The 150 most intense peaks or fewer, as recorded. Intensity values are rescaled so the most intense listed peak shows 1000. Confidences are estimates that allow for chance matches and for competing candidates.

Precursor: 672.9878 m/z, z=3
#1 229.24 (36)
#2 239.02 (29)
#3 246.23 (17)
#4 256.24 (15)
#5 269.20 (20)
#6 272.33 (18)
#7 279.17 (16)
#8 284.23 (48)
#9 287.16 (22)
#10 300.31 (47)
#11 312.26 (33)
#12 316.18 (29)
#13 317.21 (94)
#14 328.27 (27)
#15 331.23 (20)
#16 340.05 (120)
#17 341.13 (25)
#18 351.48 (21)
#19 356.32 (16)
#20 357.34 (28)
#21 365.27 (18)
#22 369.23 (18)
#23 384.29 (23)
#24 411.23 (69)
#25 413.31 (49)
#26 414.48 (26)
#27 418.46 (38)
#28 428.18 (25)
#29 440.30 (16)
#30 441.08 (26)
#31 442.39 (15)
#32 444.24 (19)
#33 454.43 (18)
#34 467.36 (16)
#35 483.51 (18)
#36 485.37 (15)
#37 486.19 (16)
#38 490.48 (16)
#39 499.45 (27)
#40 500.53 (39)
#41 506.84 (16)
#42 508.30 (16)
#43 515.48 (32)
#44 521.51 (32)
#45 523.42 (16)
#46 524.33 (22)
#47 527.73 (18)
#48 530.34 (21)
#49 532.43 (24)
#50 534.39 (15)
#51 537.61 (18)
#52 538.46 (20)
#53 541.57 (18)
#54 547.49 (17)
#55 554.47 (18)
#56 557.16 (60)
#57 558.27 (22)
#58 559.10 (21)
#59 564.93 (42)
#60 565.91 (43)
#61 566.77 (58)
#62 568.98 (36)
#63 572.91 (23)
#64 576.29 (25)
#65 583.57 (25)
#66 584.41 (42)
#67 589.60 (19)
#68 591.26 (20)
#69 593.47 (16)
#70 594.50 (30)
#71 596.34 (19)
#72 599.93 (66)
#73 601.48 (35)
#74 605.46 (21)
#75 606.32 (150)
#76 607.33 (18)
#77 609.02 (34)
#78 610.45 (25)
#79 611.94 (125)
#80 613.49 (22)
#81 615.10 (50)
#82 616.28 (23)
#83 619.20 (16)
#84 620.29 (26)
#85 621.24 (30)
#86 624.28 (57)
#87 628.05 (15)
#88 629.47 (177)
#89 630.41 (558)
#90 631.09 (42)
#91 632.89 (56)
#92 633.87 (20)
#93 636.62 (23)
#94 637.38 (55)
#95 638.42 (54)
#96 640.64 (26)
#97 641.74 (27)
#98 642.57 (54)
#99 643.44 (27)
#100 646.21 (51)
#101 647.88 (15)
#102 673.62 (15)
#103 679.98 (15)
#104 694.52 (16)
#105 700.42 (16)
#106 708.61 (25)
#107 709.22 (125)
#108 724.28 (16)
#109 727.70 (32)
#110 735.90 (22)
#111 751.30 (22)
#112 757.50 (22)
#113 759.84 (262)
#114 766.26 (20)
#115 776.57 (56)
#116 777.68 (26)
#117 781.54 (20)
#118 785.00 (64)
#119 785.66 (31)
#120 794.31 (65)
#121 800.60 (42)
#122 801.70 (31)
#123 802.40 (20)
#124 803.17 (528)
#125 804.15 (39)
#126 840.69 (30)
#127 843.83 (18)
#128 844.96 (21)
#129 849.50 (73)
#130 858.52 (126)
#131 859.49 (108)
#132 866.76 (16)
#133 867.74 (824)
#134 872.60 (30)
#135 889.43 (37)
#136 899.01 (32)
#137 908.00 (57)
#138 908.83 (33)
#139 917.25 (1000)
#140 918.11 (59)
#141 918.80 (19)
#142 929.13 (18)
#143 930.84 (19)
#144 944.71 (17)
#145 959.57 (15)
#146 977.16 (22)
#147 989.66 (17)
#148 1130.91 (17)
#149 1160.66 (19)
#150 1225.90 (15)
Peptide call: ALVESTSTDHSLDNESGVR, probability 99%
Chemical formula: C81H133N25O35 | Mass error: +1.0 ppm | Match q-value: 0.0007 | Protein: Aspartyl aminopeptidase (LOC123111946, A0A3B6LM17) | Order not fixed by the main ion series: A1-L2, S7-S11, L12-R19
Labelled peaks: b3 = 284.23, b4 = 413.31, y17 3+ = 611.94, y13 2+ = 709.22, y14 2+ = 759.84, y15 2+ = 803.17, y16-H2O 2+ = 858.52, y16 2+ = 867.74, y8 = 889.43, y17 2+ = 917.25

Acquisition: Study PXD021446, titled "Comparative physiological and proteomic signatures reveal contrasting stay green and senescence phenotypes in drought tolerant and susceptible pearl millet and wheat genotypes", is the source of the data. Species listed for the study: Triticum aestivum and [Pennisetum] glaucum subsp. monodii. Peptides were generated by digestion with trypsin. Fragment spectra were generated by CID and measured on LTQ Orbitrap Elite. Fragments were measured at unit resolution, so match them within 0.5 m/z.